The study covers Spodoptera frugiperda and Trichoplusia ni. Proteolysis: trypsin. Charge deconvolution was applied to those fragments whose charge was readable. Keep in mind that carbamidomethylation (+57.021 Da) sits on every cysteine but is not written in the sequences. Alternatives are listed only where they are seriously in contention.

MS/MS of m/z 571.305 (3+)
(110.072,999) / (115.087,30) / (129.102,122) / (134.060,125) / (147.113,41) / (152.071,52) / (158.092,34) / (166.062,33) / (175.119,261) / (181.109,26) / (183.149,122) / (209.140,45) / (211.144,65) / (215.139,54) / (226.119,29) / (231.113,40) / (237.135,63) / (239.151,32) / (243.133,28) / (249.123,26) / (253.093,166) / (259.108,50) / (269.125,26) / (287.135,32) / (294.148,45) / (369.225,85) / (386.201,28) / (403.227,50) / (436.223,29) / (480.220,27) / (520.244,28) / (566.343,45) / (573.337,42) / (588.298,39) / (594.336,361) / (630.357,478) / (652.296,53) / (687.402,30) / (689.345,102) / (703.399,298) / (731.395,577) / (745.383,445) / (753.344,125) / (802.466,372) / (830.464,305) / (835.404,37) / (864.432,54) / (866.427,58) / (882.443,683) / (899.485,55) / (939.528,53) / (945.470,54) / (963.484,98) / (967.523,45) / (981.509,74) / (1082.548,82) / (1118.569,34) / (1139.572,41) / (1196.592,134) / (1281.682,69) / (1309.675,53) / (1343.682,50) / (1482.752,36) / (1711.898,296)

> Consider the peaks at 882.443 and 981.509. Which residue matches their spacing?
The interval measures 99.066 and matches valine (V), residue mass 99.068.

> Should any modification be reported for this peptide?
Yes: acetylation on the N-terminus.

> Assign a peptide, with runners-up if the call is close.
{"(ac)-AVRPQHVHDGGIVER": "99%"}

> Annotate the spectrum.
110.072 imm(H), 882.443 y8, 731.395 b6, 630.357 y6, 745.383 y7, 802.466 a7, 594.336 b5, 830.464 b7, 703.399 a6, 1711.898 precursor, 175.119 y1, 253.093 HD internal, 1196.592 b11, 369.225 b3, 1082.548 b9, 981.509 y9, 1281.682 a12, 237.135 HV internal, 864.432 y8-H2O, 939.528 a8, 1309.675 b12, 1343.682 y12, 403.227 y3, 967.523 b8, 209.140 HV-CO internal, 566.343 a5, 573.337 y5, 1139.572 b10, 1482.752 y13-NH3, 1118.569 y10, 158.092 y1-NH3, 287.135 y2-NH3, 226.119 PQ internal, 386.201 y3-NH3